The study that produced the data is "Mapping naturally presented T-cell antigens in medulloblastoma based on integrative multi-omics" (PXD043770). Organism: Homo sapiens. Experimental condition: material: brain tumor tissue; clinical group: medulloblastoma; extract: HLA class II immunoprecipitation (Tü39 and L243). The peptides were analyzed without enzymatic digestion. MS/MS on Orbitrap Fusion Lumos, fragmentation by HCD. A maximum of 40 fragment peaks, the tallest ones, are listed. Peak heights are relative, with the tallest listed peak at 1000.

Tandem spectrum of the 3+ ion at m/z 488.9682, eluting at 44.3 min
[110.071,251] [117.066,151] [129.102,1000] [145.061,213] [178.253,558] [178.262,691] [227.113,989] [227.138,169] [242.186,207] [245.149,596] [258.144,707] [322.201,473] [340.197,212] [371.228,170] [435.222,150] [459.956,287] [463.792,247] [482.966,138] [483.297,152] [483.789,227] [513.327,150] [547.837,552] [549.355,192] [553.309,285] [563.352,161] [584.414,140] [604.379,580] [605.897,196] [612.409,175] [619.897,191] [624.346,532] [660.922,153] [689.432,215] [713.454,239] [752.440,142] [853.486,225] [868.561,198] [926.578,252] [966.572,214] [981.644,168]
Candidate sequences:
#1 SGLLKLTKANVIHA (confidence 99%)
Molecular formula: C66H117N19O18
Theoretical neutral mass: 1463.8824 Da
Mass error: +0.3 ppm
Matched intensity: 60%
Bonds covered: 11 of 13
Precursor neutral mass: 1463.883 Da
Residues the ladder does not order: N10-V11, H13-A14
Peak identities: y2+ (227.113); y3+ (340.197); y5+ (553.309); y6+ (624.346); y7+ (752.440); y8+ (853.486); y9+ (966.572); y9++ (483.789); y10++ (547.837); y11++ (604.379); y12++ (660.922); y13++ (689.432); y13+++ (459.956); b2+ (145.061); b3+ (258.144); b4+ (371.228); b6+ (612.409); b7+ (713.454); b11++ (563.352); b12++ (619.897); a2+ (117.066); a6+ (584.414); parent-H2O+++ (482.966); parent-NH3+++ (483.297); int LK (242.186); imm. H (110.071)